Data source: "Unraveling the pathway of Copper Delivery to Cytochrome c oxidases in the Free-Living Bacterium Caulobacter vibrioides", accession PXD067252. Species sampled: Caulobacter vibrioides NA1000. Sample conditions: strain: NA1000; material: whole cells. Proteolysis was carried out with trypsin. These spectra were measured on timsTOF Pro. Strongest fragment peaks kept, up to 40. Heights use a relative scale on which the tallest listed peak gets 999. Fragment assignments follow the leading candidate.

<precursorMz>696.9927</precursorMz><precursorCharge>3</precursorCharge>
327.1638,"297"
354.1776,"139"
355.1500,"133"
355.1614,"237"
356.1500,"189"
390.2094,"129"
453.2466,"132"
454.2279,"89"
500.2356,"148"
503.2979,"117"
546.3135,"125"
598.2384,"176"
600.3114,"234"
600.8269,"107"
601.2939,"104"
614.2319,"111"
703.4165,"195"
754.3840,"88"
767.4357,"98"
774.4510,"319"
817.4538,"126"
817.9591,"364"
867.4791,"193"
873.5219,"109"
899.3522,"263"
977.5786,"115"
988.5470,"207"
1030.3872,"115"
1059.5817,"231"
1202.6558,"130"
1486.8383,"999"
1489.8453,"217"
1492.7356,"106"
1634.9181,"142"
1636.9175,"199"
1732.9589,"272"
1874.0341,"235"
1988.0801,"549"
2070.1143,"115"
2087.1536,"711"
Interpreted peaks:
  390.2094 y3 +WGK
  503.2979 y4 +L
  703.4165 y6 +TV
  774.4510 y7 +A
  873.5219 y8 +V
  988.5470 y9 +D
  1059.5817 y10 +A
  614.2319 b6
  356.1500 b7++ +P
  899.3522 b9 +MG
  1030.3872 b10 +M
Suggested sequence: SGHQGM[+15.9949]PMGMADVATVLWGK
Certainty: 0.65
Runners-up: SGHQGMPM[+15.9949]GMADVATVLWGK 0.35
Taxon: Caulobacter vibrioides